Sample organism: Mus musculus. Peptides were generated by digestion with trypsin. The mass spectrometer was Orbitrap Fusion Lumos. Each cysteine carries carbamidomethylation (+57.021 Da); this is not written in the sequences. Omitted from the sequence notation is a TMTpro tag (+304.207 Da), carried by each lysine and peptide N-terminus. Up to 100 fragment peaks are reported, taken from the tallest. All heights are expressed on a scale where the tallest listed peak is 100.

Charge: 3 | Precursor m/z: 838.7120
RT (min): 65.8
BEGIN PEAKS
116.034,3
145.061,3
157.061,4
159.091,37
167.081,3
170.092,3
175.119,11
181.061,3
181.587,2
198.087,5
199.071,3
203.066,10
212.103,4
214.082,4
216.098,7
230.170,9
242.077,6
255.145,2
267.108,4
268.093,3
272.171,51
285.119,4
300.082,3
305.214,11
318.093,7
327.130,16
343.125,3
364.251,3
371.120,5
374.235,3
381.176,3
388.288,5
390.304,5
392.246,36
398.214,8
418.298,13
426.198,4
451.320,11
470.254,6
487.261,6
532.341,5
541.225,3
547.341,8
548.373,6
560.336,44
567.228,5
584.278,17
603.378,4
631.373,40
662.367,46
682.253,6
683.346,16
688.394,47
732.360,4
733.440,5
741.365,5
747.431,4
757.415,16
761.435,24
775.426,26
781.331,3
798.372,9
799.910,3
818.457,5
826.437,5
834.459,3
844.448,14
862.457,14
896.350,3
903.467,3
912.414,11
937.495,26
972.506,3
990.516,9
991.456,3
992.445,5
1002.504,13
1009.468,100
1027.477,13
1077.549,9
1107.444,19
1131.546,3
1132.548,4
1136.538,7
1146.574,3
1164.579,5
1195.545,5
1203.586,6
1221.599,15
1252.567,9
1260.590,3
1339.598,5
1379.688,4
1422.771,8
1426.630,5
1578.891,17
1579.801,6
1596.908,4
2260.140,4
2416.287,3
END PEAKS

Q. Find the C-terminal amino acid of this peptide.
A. Arginine (R)

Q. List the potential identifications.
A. SPAAGSSQSSGWPNDVDAGS[Phospho]PR - confident

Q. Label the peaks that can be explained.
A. [(175.119, "y1"), (272.171, "y2"), (567.228, "y5"), (682.253, "y6"), (781.331, "y7"), (896.350, "y8"), (1107.444, "y10"), (392.246, "b1"), (560.336, "b3"), (631.373, "b4"), (688.394, "b5"), (775.426, "b6"), (862.457, "b7"), (990.516, "b8"), (1077.549, "b9"), (1164.579, "b10"), (1221.599, "b11"), (255.145, "y2-NH3"), (398.214, "y4-H3PO4"), (584.278, "y6-H3PO4"), (683.346, "y7-H3PO4"), (798.372, "y8-H3PO4"), (912.414, "y9-H3PO4"), (1009.468, "y10-H3PO4"), (1195.545, "y11-H3PO4"), (1252.567, "y12-H3PO4"), (1339.598, "y13-H3PO4"), (1426.630, "y14-H3PO4"), (757.415, "b6-H2O"), (844.448, "b7-H2O"), (972.506, "b8-H2O"), (1146.574, "b10-H2O"), (1203.586, "b11-H2O"), (364.251, "a1"), (532.341, "a3"), (603.378, "a4"), (747.431, "a6"), (834.459, "a7"), (145.061, "int(GS)"), (198.087, "int(SQ-H2O)"), (212.103, "int(PN)"), (216.098, "int(SQ)"), (327.130, "int(PND)"), (426.198, "int(PNDV)"), (541.225, "int(PNDVD)"), (159.091, "immonium W"), (305.214, "tag ion")]

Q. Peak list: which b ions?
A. b1, b3, b4, b5, b6, b7, b8, b9, b10 and b11.

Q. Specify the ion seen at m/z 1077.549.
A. m/z 1077.549 represents b9, namely the first 9 residues (SPAAGSSQS), charge 1+.

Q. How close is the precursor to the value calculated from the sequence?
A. Taking 838.7121 as the calculated m/z, the error equals -0.1 ppm.